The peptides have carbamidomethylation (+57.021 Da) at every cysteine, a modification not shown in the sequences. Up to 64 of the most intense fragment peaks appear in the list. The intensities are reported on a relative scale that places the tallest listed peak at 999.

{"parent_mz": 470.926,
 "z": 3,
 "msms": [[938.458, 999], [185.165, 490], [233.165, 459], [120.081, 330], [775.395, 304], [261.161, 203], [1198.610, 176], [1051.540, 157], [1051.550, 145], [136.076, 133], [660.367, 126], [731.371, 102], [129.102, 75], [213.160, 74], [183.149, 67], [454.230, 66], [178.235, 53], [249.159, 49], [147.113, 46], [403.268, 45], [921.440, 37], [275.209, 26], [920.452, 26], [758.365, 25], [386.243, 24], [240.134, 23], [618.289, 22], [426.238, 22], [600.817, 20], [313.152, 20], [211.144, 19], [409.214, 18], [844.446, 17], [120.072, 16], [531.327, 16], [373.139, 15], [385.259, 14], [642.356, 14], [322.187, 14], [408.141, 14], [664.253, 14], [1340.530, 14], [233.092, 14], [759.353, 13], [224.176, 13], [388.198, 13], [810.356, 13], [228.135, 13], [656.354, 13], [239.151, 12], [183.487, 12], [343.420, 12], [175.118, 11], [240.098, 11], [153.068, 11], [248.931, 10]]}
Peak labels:
F immonium: 120.081
y1-H2O: 129.102
Y immonium: 136.076
y1: 147.113
a2: 185.165
b2: 213.160
internal-IF-CO: 233.165
internal-IF: 261.161
y2: 275.209
internal-DEQ: 373.139
y3-H2O: 385.259
y3-NH3: 386.243
y6²⁺: 388.198
y3: 403.268
internal-YDE: 408.141
y4: 531.327
y5-H2O: 642.356
y10²⁺: 656.354
y5: 660.367
y6-NH3: 758.365
y6: 775.395
y7-H2O: 920.452
y7-NH3: 921.440
y7: 938.458
y8: 1051.540
y9: 1198.610
Match: VIFLYDEQQKK 99%
Molecular formula: C66H103N15O19
Matched intensity: 82%
Bonds covered: 10 of 10
Observed mass: 1409.756 Da
Order not fixed by the main ion series: none

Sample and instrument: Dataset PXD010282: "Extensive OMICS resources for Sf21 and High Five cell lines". Organisms in this study: Spodoptera frugiperda and Trichoplusia ni. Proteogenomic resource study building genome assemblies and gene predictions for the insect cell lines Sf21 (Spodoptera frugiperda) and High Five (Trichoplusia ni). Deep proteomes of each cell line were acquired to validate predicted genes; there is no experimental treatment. Conditions of this sample: strain: High Five; material: cells; extract: tryptic peptides, high pH reversed-phase prefractionated; method: MaxQuant Andromeda peak list, HCD FTMS. The protease here was trypsin. The peak lists were processed by MaxQuant, which moves fragments of known charge to their 1+ m/z.